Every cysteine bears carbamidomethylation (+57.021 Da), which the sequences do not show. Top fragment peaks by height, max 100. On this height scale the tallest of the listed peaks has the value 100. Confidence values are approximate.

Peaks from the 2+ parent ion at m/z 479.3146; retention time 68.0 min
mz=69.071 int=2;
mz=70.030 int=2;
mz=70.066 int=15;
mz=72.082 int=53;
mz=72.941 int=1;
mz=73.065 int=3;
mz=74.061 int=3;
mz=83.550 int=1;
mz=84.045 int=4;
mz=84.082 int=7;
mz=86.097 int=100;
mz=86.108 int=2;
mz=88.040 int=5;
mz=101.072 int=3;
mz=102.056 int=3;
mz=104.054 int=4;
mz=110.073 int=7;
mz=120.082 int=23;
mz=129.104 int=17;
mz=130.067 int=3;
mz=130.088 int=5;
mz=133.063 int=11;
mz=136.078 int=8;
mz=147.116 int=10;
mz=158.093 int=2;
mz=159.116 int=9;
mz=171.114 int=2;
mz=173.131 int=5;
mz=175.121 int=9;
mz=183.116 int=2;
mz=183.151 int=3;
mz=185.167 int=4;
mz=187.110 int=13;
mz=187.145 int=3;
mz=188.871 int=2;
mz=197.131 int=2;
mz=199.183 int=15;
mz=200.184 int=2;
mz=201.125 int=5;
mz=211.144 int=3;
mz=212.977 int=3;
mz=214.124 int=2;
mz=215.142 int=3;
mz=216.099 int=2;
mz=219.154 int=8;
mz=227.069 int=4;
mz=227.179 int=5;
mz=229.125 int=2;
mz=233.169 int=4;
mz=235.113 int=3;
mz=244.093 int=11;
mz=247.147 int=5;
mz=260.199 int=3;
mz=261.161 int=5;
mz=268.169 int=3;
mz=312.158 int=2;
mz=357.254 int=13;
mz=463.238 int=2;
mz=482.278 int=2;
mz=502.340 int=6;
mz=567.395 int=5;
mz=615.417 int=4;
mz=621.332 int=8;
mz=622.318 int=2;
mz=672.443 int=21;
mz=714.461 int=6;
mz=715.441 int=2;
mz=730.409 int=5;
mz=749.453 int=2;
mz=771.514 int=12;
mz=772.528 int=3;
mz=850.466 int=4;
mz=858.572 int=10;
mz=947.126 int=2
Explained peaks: 175.121 (y_1), 502.340 (y_4), 615.417 (y_5), 672.443 (y_6), 771.514 (y_7), 187.110 (b_2), 158.093 (y_1-NH3), 268.169 (b_3-H2O), 159.116 (a_2), 171.114 (internal-GL), 187.145 (internal-LT-CO), 197.131 (internal-LT-H2O), 199.183 (internal-LL-CO), 215.142 (internal-LT), 227.179 (internal-LL), 72.082 (V immonium), 74.061 (T immonium), 86.097 (L/I immonium), 200.184 (internal-LL-CO isotope)
Best candidate: VSVGLTLLR
Estimated confidence: secure
PTMs: none
Elemental formula: C43H80N12O12
Explained intensity: 49%
Protein match: Nuclear pore membrane glycoprotein 210 (NUP210, Q8TEM1)
Taxon: Homo sapiens
Termini: one end was not made by the enzyme
Residues whose order the peaks leave open: V1-S2, T6-L8

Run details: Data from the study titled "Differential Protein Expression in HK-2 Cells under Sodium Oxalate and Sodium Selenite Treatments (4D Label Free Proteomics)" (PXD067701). Sample origin: Homo sapiens. Conditions of this sample: strain: HK-2; material: cells. Proteins were subjected to digestion with trypsin. The peptide ions were fragmented by HCD; the mass spectrometer was Q Exactive.